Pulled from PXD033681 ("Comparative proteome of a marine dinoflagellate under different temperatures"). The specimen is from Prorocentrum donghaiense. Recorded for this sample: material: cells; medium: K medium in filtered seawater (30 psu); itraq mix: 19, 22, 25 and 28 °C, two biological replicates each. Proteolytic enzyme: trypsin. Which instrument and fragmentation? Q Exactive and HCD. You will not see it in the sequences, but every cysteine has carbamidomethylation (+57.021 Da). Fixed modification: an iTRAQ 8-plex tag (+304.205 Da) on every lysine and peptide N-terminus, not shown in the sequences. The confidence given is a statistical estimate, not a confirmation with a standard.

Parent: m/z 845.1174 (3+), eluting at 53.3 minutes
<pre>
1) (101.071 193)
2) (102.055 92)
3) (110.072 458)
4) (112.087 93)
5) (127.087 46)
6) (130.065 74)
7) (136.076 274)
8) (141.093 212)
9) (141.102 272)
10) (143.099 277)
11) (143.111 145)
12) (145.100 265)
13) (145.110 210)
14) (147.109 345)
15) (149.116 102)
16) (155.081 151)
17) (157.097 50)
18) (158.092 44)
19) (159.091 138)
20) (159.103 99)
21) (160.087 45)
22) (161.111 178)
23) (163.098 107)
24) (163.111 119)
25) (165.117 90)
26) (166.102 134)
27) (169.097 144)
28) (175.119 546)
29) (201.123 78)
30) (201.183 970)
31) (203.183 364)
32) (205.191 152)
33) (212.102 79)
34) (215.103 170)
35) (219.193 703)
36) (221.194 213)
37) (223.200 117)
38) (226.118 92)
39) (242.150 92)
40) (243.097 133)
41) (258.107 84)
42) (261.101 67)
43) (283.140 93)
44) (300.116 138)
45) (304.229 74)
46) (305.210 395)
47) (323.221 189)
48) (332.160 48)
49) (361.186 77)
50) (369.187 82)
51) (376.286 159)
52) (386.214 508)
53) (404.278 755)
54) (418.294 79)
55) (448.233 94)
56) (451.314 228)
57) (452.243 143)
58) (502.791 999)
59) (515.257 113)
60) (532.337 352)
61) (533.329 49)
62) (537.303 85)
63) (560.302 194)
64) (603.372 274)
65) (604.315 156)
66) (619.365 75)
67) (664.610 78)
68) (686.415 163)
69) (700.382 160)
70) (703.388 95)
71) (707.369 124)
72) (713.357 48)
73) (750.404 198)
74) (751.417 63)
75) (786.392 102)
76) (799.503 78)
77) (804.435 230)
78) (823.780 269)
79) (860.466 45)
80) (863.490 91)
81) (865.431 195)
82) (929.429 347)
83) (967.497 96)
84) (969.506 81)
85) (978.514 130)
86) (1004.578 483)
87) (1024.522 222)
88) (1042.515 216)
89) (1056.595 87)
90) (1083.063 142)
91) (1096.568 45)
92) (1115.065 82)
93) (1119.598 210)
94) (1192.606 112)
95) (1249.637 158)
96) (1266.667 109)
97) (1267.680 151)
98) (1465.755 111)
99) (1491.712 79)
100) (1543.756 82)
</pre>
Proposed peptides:
#1 VQAM(+15.99)IQEFFN(+0.98)GKEPNR [confident]
Modifications: oxidation on M4 and deamidation on N10 | Calculated monoisotopic mass: 2532.3256 Da | Bond coverage: 12 of 15 | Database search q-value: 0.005 | Measured neutral mass: 2532.330 Da | Order not fixed by the main ion series: Q6-E7, G11-K12, P14-N15
Fragment annotation: 502.79 y6^2, 404.28 b1, 175.12 y1, 386.21 y3, 1004.58 y6, 305.21 tag ion, 532.34 b2, 603.37 b3, 823.78 parent-64^3, 1119.60 y7, 750.40 b4, 560.30 y7^2, 101.07 imm Q, 686.42 b4-64, 376.29 a1, 1249.64 b8-18, 1267.68 b8, 707.37 y9^2, 515.26 y4, 1465.76 b10-64, 1266.67 y8, 112.09 imm R-17, 102.06 imm E, 863.49 b5, 1056.60 b7-64, 369.19 y3-17, 619.37 int. GKE, 332.16 int. AM(+15.99)I, 158.09 y1-17